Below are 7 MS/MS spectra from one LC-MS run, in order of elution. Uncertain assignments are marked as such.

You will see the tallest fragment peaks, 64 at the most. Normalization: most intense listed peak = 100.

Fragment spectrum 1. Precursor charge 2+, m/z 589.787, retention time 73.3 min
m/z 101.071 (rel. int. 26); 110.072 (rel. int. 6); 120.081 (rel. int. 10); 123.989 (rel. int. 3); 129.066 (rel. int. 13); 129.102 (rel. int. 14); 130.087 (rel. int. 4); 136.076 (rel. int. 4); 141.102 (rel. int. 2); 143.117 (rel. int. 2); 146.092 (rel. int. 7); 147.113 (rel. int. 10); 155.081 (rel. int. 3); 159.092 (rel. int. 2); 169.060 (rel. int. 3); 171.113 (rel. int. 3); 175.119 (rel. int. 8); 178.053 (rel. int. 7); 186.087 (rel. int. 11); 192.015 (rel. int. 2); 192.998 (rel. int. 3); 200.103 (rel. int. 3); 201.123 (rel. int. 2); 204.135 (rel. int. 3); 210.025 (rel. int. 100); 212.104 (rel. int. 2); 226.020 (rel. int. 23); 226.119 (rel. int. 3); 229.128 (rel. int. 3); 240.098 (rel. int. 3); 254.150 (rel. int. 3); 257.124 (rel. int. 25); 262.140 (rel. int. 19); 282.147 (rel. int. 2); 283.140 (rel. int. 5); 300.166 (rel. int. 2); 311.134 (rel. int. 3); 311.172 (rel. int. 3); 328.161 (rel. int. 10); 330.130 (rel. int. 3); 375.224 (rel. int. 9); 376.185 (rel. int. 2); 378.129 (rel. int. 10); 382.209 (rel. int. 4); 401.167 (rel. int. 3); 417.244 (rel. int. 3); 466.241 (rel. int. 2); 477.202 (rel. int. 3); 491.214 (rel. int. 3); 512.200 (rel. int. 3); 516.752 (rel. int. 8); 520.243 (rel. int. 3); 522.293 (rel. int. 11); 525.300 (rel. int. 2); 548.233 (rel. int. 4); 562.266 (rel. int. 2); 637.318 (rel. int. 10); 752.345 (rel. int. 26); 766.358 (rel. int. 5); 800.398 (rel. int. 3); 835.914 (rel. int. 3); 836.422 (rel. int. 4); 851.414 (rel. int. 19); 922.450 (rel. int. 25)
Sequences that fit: {"AGQAVDDFIN(deam)K": "99%"}
Modified residues: deamidation on N10
Molecular formula: C51H79N13O19
Measured neutral mass: 1177.559 Da
Order taken from the database: A1-G2
Assignments:
147.113 y1
262.140 y2
375.224 y3
522.293 y4
637.318 y5
752.345 y6
851.414 y7
922.450 y8
129.066 b2
257.124 b3
328.161 b4
129.102 y1-H2O
130.087 y1-NH3
516.752 y9-H2O++
240.098 b3-NH3
311.134 b4-NH3
101.071 a2
229.128 a3
300.166 a4
143.117 internal-AV-CO
171.113 internal-AV
186.087 internal-GQ
200.103 internal-QA
330.130 internal-VDD
376.185 internal-DFI
378.129 internal-DDF
401.167 internal-AVDD
477.202 internal-VDDF
491.214 internal-DDFI
120.081 imm. F

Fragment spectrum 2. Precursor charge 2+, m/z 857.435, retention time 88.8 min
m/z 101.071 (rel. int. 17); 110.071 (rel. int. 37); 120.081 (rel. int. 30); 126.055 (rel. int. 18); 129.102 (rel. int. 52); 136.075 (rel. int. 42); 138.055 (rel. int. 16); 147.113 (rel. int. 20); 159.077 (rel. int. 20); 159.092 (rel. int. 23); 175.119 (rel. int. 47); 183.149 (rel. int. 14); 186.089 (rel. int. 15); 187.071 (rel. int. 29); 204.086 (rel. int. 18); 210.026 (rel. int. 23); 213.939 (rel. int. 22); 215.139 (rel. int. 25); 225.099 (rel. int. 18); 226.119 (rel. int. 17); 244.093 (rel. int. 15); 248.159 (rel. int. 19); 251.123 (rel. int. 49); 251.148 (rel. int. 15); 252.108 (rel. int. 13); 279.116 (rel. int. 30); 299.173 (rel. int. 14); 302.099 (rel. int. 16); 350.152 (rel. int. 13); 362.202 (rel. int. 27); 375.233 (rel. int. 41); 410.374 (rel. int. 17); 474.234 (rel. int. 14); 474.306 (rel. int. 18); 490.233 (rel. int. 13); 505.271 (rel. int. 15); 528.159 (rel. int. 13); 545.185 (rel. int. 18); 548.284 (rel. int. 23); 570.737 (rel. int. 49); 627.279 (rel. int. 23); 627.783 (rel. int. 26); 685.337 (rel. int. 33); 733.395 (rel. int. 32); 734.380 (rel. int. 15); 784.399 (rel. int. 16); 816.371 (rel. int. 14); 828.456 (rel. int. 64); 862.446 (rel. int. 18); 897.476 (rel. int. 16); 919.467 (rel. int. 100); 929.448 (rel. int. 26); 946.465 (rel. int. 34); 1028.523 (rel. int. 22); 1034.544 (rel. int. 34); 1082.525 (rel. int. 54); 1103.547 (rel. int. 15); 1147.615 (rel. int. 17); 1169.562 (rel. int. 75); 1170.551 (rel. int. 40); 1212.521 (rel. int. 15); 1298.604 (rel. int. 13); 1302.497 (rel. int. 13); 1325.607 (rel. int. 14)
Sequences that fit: {"MFASELHLVHWNTK as its M+1 isotope": "99%"}
Modified residues: none
Molecular formula: C79H117N21O20S
Measured neutral mass: 1712.855 Da (M+1 peak)
Order taken from the database: M1-F2, S4-E5
Assignments:
147.113 y1
248.159 y2
362.202 y3
548.284 y4
685.337 y5
784.399 y6
897.476 y7
1034.544 y8
1147.615 y9
279.116 b2
350.152 b3
816.371 b7
929.448 b8
1028.523 b9
129.102 y1-H2O
251.123 a2
110.071 imm. H
120.081 imm. F
159.092 imm. W

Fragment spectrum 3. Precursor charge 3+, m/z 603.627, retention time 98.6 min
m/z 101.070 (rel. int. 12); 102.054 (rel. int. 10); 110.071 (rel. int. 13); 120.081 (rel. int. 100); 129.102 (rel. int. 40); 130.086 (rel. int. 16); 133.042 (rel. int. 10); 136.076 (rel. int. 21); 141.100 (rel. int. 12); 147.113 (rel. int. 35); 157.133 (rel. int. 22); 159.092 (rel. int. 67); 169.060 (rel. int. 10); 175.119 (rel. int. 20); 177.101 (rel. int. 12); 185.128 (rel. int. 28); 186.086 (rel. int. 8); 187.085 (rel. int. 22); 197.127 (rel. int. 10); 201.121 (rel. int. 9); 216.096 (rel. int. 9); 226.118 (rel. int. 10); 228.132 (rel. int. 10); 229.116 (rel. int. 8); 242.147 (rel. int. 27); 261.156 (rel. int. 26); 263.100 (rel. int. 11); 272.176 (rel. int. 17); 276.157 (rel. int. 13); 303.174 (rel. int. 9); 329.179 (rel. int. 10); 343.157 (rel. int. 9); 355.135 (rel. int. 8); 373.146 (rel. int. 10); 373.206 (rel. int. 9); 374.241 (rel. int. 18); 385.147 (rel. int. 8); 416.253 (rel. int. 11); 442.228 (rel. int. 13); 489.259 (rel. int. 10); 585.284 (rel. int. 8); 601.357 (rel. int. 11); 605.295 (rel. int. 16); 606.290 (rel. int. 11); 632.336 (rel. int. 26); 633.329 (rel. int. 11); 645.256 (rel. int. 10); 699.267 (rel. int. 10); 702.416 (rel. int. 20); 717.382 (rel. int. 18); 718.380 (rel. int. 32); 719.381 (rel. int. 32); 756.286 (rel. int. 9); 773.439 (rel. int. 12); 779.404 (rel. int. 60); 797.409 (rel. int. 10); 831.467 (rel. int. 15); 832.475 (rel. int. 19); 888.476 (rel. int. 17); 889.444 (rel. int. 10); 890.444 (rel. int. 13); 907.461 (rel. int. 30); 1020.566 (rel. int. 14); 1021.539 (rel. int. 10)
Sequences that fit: {"QLC(cam)ENAGFDATNILNK as its M+1 isotope": "99%"}
Modified residues: carbamidomethylation on C3
Molecular formula: C76H122N22O27S
Measured neutral mass: 1807.859 Da (M+1 peak)
Order taken from the database: Q1-L2, C3-N5, A6-F8, N12-I13
Assignments:
147.113 y1
261.156 y2
374.241 y3
601.357 y5
702.416 y6
773.439 y7
888.476 y8
242.147 b2
645.256 b5
129.102 y1-H2O
130.086 y1-NH3
385.147 b3-NH3
699.267 b6-NH3
756.286 b7-NH3
101.070 a1
329.179 internal-TNI
102.054 imm. E
120.081 imm. F
133.042 imm. C(cam)

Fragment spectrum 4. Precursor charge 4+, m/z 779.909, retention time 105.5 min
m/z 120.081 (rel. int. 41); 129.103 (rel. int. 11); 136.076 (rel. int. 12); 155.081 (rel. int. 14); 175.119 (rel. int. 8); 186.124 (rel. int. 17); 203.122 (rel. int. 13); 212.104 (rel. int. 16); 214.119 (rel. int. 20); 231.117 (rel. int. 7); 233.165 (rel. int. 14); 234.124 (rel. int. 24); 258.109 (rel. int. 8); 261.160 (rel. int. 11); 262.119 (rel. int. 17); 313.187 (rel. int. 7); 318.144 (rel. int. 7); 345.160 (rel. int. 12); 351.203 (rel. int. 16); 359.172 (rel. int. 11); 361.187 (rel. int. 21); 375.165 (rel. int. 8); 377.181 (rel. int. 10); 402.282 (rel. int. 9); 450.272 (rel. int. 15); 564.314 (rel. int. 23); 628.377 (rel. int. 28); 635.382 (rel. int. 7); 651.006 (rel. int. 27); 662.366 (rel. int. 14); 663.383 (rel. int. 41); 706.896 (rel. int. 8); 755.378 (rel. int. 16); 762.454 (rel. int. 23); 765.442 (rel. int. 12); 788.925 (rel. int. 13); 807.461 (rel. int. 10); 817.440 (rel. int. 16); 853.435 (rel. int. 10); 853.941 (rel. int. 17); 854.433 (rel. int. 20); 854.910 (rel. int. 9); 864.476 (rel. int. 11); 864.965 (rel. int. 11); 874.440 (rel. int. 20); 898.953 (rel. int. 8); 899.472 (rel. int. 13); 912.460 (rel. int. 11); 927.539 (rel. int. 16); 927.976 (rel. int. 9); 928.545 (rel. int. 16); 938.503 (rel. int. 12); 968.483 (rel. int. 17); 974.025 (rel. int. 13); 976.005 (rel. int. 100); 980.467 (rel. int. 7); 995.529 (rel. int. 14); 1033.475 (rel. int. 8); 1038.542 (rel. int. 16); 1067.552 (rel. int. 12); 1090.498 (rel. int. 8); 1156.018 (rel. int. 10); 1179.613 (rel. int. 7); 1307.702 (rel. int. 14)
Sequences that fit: unknown
Measured neutral mass: 3115.607 Da

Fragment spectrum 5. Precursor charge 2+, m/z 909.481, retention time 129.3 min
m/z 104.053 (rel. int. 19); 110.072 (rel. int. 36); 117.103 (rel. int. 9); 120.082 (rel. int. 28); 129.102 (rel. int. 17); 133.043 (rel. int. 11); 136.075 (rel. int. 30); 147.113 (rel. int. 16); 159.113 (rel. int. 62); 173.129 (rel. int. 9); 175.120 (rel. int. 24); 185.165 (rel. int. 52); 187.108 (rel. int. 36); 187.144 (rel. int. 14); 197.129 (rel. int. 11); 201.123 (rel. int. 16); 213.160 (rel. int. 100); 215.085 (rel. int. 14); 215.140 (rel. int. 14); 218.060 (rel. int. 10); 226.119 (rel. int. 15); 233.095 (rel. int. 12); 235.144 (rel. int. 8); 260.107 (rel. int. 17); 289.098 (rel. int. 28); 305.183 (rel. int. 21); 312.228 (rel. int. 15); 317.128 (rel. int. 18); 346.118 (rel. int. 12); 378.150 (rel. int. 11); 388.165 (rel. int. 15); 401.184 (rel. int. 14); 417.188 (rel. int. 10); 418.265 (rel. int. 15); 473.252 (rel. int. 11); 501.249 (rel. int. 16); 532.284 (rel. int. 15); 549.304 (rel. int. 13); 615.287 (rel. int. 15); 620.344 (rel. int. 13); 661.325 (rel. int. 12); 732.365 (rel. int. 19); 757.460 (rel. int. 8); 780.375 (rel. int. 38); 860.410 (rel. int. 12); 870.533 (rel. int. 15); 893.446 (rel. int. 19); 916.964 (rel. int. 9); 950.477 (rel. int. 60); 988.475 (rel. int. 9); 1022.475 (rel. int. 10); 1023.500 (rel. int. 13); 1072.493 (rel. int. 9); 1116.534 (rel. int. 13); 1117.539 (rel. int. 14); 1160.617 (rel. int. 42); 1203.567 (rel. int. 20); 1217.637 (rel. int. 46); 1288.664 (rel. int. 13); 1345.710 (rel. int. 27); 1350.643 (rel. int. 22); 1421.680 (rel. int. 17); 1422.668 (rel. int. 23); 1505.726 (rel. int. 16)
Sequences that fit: {"VLVC(cam)GAGPIGLC(cam)AMLSAK as its M+1 isotope": "99%"}
Modified residues: carbamidomethylation on C4 and carbamidomethylation on C12
Molecular formula: C78H137N21O22S3
Measured neutral mass: 1816.947 Da (M+1 peak)
Order taken from the database: V1-L2, S16-A17
Assignments:
147.113 y1
305.183 y3
418.265 y4
549.304 y5
620.344 y6
780.375 y7
893.446 y8
950.477 y9
532.284 y10++
1160.617 y11
1217.637 y12
1288.664 y13
1345.710 y14
1505.726 y15
213.160 b2
312.228 b3
129.102 y1-H2O
201.123 y2-NH3
185.165 a2
218.060 internal-C(cam)G
226.119 internal-AGP
260.107 internal-VC(cam)
289.098 internal-C(cam)GA
317.128 internal-VC(cam)G
346.118 internal-C(cam)GAG
388.165 internal-VC(cam)GA
104.053 imm. M
133.043 imm. C(cam)

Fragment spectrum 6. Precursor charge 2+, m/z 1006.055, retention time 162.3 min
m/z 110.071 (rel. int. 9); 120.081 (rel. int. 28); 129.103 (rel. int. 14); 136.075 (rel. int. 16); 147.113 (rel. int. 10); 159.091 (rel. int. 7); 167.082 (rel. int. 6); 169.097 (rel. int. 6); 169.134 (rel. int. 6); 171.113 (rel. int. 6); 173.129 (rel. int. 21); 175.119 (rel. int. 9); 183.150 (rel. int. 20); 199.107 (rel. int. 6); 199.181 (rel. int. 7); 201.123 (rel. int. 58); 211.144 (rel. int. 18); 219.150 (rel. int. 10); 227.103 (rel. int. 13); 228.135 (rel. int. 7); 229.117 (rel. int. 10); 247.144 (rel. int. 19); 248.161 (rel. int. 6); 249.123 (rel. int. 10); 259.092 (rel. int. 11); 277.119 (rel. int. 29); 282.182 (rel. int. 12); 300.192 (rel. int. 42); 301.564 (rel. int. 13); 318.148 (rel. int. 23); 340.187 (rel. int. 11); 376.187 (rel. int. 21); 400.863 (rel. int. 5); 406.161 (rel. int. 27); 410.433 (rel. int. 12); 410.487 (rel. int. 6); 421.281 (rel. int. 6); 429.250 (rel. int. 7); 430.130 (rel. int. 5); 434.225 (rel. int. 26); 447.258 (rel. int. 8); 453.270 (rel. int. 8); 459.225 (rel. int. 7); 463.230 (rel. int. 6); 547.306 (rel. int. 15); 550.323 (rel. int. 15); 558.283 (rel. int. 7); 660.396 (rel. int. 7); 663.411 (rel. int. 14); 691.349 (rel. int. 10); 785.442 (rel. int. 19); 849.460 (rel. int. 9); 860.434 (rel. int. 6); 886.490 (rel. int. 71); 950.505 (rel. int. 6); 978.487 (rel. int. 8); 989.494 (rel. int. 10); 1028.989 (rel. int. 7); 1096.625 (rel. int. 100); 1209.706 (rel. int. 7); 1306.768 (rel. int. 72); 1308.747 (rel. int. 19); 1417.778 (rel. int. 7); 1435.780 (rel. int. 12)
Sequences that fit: unknown
Measured neutral mass: 2010.095 Da

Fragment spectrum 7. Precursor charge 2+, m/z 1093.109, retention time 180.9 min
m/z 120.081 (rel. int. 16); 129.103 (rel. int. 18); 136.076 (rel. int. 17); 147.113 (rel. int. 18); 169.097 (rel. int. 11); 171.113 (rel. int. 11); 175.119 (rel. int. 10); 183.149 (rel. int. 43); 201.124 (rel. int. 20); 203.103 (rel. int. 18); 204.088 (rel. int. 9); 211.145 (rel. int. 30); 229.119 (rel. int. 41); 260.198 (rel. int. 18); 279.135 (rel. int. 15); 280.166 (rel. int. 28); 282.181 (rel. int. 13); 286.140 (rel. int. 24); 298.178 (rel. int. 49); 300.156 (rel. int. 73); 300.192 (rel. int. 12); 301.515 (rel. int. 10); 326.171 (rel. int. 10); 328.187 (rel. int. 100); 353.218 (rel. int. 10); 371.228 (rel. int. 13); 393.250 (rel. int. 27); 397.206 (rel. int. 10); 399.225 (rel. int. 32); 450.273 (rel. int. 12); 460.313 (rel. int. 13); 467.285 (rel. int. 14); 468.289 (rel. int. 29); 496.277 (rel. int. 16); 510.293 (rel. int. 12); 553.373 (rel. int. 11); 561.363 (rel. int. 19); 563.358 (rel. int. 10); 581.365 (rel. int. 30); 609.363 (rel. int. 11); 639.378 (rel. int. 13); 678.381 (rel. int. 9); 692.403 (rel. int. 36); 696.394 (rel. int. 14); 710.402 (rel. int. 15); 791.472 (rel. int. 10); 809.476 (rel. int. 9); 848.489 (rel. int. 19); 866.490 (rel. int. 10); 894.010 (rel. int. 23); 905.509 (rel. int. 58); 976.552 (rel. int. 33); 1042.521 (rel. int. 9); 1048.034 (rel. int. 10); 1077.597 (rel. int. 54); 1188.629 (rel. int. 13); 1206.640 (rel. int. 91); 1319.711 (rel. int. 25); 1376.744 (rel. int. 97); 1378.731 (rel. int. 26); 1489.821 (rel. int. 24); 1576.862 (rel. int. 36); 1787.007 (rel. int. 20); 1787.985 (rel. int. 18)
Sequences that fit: {"LDVAPLSLGIETAGGVMTSLIK": "99%"}
Modified residues: none
Molecular formula: C97H169N23O31S
Measured neutral mass: 2184.203 Da
Order taken from the database: L1-D2, S19-L20
Assignments:
147.113 y1
260.198 y2
460.313 y4
561.363 y5
692.403 y6
791.472 y7
848.489 y8
905.509 y9
976.552 y10
1077.597 y11
1206.640 y12
1319.711 y13
1376.744 y14
1489.821 y15
1576.862 y16
1787.007 y18
894.010 y18++
229.119 b2
328.187 b3
399.225 b4
496.277 b5
609.363 b6
696.394 b7
809.476 b8
866.490 b9
129.103 y1-H2O
1188.629 y12-H2O
678.381 b7-H2O
201.124 a2
300.192 a3
371.228 a4
581.365 a6
169.097 internal-AP
171.113 internal-VA
183.149 internal-PL-CO
211.145 internal-PL
280.166 internal-PLS-H2O
282.181 internal-APL
286.140 internal-DVA
298.178 internal-PLS
300.156 internal-GIE

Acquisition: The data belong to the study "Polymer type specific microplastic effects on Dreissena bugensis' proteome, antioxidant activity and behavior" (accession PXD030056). The sample derives from Dreissena rostriformis bugensis. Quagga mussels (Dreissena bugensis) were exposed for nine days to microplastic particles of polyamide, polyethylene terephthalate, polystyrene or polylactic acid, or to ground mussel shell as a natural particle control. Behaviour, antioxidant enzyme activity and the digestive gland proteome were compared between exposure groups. Sample conditions: material: digestive gland. Enzyme used for proteolysis: trypsin. Analysis was carried out on Q Exactive HF-X.